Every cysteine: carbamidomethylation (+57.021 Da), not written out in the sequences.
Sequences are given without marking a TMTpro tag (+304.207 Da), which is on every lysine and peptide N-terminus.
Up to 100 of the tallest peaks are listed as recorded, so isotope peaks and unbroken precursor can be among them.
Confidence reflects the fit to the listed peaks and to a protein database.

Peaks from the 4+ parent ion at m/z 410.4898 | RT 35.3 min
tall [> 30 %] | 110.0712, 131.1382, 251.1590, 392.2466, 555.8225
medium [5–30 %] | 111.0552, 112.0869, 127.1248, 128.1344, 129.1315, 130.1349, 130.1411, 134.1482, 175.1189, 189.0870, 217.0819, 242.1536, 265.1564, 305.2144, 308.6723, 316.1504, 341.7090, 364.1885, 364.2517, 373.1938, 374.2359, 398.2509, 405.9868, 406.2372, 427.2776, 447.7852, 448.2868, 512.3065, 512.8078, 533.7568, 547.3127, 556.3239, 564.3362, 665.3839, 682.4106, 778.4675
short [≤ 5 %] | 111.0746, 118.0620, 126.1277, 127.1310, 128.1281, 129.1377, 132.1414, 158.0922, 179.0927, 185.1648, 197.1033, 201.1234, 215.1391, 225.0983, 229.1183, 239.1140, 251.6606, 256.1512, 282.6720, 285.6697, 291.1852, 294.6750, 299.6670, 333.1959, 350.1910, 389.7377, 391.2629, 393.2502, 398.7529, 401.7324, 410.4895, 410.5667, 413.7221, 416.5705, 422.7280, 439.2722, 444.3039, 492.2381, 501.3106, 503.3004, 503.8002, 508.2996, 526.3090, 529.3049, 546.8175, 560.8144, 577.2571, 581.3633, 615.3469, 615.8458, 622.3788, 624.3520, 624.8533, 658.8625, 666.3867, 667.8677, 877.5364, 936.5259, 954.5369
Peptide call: SHSEVITHLRR [99%]
Theoretical neutral mass: 1637.9286 Da; Mass error: +0.9 ppm; Share of listed intensity explained: 85%; From protein: LETM1 domain-containing protein 1 (Letmd1, Q924L1); Residues: 190-200; Organism: Mus musculus; Observed mass: 1637.930 Da
Fragment matches:
  110.0712 immonium H
  111.0746 immonium H isotope
  112.0869 immonium R-NH3
  126.1277 reporter ion
  127.1248 reporter ion
  127.1310 reporter ion
  128.1281 reporter ion
  128.1344 reporter ion
  129.1315 reporter ion
  129.1377 reporter ion
  130.1349 reporter ion
  130.1411 reporter ion
  131.1382 reporter ion
  132.1414 reporter ion
  134.1482 reporter ion
  158.0922 y1-NH3
  175.1189 y1
  189.0870 internal SE-CO
  197.1033 internal HS-CO
  201.1234 internal EV-CO
  215.1391 internal IT
  217.0819 internal SE
  225.0983 internal HS
  229.1183 internal EV
  239.1140 internal TH
  256.1512 b2-H2O^2
  265.1564 b2^2
  282.6720 y4-NH3^2
  291.1852 y4^2
  299.6670 b3-H2O^2
  305.2144 intact tag
  308.6723 b3^2
  316.1504 internal SEV
  333.1959 y5-NH3^2
  341.7090 y5^2
  364.1885 b4-H2O^2
  364.2517 a1
  373.1938 b4^2
  389.7377 y6-NH3^2
  392.2466 b1
  393.2502 b1 isotope
  398.2509 y6^2
  398.7529 y6^2 isotope
  405.9868 precursor-H2O^4
  406.2372 precursor-NH3^4
  410.4895 precursor^4
  413.7221 b5-H2O^2
  416.5705 y10^3
  422.7280 b5^2
  427.2776 y3-NH3
  439.2722 y7-NH3^2
  444.3039 y3
  447.7852 y7^2
  448.2868 y7^2 isotope
  501.3106 a2
  503.3004 y8-H2O^2
  503.8002 y8-H2O^2 isotope
  508.2996 internal THLR
  512.3065 y8^2
  512.8078 y8^2 isotope
  529.3049 b2
  546.8175 y9-H2O^2
  547.3127 y9-NH3^2
  555.8225 y9^2
  556.3239 y9^2 isotope
  564.3362 y4-NH3
  581.3633 y4
  615.3469 y10-H2O^2
  615.8458 y10-H2O^2 isotope
  624.3520 y10^2
  624.8533 y10^2 isotope
  665.3839 y5-NH3
  666.3867 y5-NH3 isotope
  682.4106 y5
  778.4675 y6-NH3
  877.5364 y7-NH3

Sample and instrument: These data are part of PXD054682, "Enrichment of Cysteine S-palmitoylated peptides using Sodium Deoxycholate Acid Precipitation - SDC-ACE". Organisms in this study: Acyrthosiphon pisum and Mus musculus. Carbonate membrane enrichment, NEM blocking of free cysteines, Lys-C/trypsin digestion, TMTpro labelling, SDC acid precipitation, DTT de-palmitoylation and iodoacetamide alkylation, high-pH RP fractionation into 20 fractions; nanoLC C18, Orbitrap Exploris 480, HCD. Sample details: material: tissue membrane protein fraction (pooled TMT mix of six tissues); tmt channels: kidney, heart, brain, liver, brown adipose tissue, white adipose tissue (2 replicates each), tissue mixture; extract: SDC-ACE enriched de-palmitoylated peptides; method: TMTpro labelling, high pH RP fractionation, Orbitrap Exploris 480, HCD; fraction: high pH fraction 04. Digestion of the proteins employed trypsin. Ions fragmented via HCD.